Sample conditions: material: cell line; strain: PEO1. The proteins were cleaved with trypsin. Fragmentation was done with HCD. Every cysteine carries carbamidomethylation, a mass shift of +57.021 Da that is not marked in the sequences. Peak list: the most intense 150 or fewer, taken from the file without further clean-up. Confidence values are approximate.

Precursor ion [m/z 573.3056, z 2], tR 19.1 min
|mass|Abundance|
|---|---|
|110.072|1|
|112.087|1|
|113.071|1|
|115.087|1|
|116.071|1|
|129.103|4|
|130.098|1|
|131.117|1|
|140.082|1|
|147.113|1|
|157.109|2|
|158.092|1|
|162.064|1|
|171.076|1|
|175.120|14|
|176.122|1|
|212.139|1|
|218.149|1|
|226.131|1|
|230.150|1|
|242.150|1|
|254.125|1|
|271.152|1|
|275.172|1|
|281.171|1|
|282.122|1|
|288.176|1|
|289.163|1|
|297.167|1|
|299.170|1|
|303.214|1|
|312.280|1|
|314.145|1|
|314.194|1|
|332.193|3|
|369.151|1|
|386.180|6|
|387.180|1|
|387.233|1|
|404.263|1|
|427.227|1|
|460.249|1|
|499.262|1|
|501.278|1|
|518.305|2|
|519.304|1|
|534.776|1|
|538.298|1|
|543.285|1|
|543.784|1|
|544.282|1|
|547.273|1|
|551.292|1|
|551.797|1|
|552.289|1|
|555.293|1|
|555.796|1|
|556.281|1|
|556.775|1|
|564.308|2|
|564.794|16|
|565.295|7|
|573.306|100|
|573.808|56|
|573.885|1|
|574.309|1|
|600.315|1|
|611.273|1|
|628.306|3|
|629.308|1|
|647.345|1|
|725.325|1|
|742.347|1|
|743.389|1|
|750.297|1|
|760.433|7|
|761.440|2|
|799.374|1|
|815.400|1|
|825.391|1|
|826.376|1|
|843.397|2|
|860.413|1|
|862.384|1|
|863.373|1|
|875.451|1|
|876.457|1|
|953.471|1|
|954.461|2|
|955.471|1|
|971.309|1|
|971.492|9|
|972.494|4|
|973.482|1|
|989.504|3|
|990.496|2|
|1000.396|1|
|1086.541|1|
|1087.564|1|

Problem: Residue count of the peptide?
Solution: The peptide is 9 residues long.

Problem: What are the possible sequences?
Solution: RNDLENTKR (very strong, 99%)

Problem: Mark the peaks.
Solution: 112.087 R-17 immonium, 157.109 y1-18, 158.092 y1-17, 175.120 y1, 176.122 y1 13C, 212.139 internal-TK-18, 230.150 internal-TK, 254.125 b2-17, 271.152 b2, 303.214 y2, 369.151 b3-17, 386.180 b3, 387.180 b3 13C, 387.233 y3-17, 404.263 y3, 499.262 b4, 501.278 y4-17, 518.305 y4, 519.304 y4 13C, 564.794 precursor-17^2+, 565.295 precursor-17^2+ 13C, 573.306 precursor^2+, 573.808 precursor^2+ 13C, 574.309 precursor^2+ 13C2, 600.315 a5, 628.306 b5, 629.308 b5 13C, 647.345 y5, 725.325 b6-17, 742.347 b6, 760.433 y6, 761.440 y6 13C, 815.400 a7, 825.391 b7-18, 826.376 b7-17, 843.397 b7, 954.461 b8-17, 955.471 b8-17 13C, 971.492 b8, 972.494 b8 13C, 989.504 y8

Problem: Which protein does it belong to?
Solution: Rho GTPase-activating protein 29 (ARHGAP29, Q52LW3), residues 400 to 408.

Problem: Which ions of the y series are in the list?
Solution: y1, y2, y3, y4, y5, y6 and y8.